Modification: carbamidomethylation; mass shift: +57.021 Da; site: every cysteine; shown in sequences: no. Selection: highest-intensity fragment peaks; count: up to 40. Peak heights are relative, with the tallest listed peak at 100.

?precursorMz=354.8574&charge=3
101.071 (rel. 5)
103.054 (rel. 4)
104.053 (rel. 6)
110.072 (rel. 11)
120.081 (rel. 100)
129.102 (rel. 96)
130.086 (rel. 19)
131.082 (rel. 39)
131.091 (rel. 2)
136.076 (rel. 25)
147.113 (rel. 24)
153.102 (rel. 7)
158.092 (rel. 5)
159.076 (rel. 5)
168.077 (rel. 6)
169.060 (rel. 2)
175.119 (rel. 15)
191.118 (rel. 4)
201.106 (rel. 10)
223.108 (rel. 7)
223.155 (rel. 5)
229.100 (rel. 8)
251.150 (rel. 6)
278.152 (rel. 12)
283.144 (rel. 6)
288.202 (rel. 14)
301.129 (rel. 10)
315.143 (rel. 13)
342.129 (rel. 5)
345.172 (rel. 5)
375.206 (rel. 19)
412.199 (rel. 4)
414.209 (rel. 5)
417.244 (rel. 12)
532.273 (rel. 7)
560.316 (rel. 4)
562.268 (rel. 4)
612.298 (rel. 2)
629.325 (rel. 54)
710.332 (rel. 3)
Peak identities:
mz,ion
120.081,imm. F
629.325,y5
131.082,a2
175.119,y1
288.202,y2
278.152,a3
417.244,y3
532.273,y4
159.076,b2
158.092,y1-NH3
342.129,internal-PDE
612.298,y5-NH3
Putative IDs:
* SAFKPDELR 99%
Modifications: none | Molecular formula: C47H75N13O15 | Bonds covered: 6 of 8 | Precursor neutral mass: 1061.550 Da

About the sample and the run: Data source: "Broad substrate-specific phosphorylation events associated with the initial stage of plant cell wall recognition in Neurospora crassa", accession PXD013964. The origin of the sample is Neurospora crassa. Recorded for this sample: strain: FGSC 2489; genotype: wild type; medium: Vogel's salts, pre-grown on 2% sucrose; treatment: glucomannodextrins; dose: 2 mM; time: 2 minute. Protease used: trypsin. MS instrument: Q Exactive.